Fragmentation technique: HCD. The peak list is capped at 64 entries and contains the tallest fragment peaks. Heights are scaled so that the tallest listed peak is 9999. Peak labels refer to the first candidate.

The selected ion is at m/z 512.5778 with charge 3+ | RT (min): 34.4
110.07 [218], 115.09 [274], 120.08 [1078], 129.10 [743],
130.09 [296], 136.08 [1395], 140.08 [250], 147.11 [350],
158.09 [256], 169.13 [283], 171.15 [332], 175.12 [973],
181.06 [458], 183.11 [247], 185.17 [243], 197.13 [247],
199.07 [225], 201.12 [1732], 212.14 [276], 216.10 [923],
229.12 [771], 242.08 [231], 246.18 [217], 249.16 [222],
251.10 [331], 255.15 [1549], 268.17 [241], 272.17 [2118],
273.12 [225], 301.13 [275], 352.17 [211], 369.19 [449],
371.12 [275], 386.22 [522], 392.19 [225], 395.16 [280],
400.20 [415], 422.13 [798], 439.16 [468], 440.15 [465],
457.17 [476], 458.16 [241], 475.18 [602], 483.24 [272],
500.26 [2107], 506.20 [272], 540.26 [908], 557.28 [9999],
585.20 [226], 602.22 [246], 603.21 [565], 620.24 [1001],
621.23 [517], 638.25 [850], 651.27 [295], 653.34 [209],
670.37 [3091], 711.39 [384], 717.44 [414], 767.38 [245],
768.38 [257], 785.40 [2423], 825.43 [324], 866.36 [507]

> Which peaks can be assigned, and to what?
y1 175.12
y2 272.17
y3 386.22
y4 500.26
y5 557.28
y6 670.37
y7 785.40
b2 216.10
b3 273.12
b5 475.18
b6 638.25
b8 866.36
y1-NH3 158.09
y2-NH3 255.15
y3-NH3 369.19
y4-NH3 483.24
y5-NH3 540.26
y6-NH3 653.34
y7-H2O 767.38
b2-NH3 199.07
b5-H2O 457.17
b6-H2O 620.24
LD-CO internal 201.12
LD internal 229.12
DYL internal 392.19
immonium Y 136.08

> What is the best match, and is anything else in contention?
SQGSDYLDIGNNPR, 99%

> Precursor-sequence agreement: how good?
The calculated m/z is 512.5743, so the error is +6.7 ppm.